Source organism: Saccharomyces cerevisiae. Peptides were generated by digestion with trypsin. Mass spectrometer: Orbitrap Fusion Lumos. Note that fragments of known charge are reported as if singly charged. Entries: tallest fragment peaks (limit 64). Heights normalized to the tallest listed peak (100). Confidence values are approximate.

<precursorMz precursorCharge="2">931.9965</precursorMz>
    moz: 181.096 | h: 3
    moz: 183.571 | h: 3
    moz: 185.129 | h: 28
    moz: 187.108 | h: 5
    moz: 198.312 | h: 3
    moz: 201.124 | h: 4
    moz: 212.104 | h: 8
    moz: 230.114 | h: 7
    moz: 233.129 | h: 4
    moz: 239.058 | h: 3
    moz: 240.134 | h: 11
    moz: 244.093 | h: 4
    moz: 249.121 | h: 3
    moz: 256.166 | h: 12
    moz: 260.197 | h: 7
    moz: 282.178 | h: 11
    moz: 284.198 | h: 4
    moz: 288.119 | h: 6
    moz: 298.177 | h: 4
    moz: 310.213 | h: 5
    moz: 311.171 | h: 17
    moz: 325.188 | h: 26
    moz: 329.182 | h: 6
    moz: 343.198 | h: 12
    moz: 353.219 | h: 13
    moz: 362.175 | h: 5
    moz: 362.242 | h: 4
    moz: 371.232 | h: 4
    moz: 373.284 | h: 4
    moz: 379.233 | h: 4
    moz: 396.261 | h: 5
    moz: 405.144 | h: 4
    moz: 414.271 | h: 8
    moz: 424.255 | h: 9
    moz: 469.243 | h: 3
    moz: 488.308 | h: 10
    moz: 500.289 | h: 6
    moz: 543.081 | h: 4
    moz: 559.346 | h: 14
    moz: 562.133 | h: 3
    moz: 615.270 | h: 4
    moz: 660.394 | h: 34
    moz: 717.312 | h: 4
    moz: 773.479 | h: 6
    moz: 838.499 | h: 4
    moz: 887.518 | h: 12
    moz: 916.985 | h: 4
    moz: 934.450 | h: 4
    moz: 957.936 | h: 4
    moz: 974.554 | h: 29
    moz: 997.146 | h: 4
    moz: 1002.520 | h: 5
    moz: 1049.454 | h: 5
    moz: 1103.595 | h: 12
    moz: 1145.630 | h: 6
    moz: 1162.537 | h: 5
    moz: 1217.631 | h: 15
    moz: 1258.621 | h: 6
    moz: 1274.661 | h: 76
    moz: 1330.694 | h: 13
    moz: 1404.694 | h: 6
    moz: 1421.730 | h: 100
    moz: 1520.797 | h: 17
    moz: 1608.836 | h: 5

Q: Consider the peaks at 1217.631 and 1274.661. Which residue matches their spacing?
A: The separation is 57.030, consistent with glycine (G) at residue mass 57.021.

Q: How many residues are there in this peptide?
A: Peptide length = 18 residues.

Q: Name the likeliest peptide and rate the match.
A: IAASVFGNESNITADLIK
How sure: 99%
Next best: none

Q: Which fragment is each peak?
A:
1421.730	y13+
1274.661	y12+
660.394	y6+
974.554	y9+
185.129	b2+
325.188	b4-H2O+
1520.797	y14+
311.171	internal NIT-H2O
1217.631	y11+
559.346	y5+
1103.595	y10+
256.166	b3+
887.518	y8+
343.198	b4+
488.308	y4+
424.255	b5-H2O+
212.104	internal AAS-H2O
230.114	internal AAS
260.197	y2+
773.479	y7+
1404.694	y13-NH3+
288.119	internal TAD
329.182	internal NIT
187.108	internal SV
244.093	internal NE
373.284	y3+

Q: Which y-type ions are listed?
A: y2, y3, y4, y5, y6, y7, y8, y9, y10, y11, y12, y13 and y14.